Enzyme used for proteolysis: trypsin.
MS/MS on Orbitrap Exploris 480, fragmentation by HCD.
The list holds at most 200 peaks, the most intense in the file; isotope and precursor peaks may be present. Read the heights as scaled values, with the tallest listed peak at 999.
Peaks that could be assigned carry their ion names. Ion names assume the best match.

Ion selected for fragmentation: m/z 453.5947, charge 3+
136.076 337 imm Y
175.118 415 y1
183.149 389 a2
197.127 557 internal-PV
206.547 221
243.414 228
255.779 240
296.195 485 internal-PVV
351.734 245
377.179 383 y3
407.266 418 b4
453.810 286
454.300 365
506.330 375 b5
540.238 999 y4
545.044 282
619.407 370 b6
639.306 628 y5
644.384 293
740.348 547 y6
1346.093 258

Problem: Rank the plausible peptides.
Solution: {"PIPVVITVYSDR": "secure, 99%"}

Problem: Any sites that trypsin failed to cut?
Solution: Zero.